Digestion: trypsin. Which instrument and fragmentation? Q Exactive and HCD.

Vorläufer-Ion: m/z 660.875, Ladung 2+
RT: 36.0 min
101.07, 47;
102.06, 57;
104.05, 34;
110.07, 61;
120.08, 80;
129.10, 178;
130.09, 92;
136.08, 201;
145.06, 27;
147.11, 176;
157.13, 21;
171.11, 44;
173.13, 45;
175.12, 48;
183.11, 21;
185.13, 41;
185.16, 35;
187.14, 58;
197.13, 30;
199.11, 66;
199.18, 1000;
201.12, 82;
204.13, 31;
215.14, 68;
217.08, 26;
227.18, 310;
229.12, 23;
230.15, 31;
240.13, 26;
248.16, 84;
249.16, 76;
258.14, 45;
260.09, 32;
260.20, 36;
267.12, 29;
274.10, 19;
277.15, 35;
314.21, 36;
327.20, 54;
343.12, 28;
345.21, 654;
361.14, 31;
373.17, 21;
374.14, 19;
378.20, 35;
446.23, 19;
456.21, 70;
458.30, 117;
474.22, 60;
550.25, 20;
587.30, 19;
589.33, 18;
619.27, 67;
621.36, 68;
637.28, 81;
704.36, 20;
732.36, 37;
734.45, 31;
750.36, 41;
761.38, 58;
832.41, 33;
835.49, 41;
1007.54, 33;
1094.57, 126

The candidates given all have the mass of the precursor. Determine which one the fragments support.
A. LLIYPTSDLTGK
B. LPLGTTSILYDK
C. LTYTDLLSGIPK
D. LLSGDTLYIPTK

D, LLSGDTLYIPTK. b and y ions matched to peaks: 4 for A, 1 for B, 3 for C and 12 for D.

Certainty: very strong, 99%
Fragment assignments: y1 (147.11); y2 (248.16); y3 (345.21); y4 (458.30); y5 (621.36); y6 (734.45); y7 (835.49); y9 (1007.54); y10 (1094.57); b2 (227.18); b3 (314.21); b6 (587.30); y1-18 (129.10); y1-17 (130.09); y2-18 (230.15); y3-18 (327.20); a2 (199.18); SG internal (145.06); PT-28 internal (171.11); TL-28 internal (187.14); TL-18 internal (197.13); PT internal (199.11); TL internal (215.14); DT internal (217.08); LSG-18 internal (240.13); LY-28 internal (249.16); LSG internal (258.14); SGD internal (260.09); GDT internal (274.10); LY internal (277.15); SGDT internal (361.14); LSGD internal (373.17); TLY internal (378.20); Y immonium (136.08)
Likely interfering peptide: LSPEM(ox)VSATTLAGDEITAR (3+, m/z 660.00): y1 (175.12); b2 (201.12); y5 (589.33); y6 (704.36); y7 (761.38); y8 (832.41)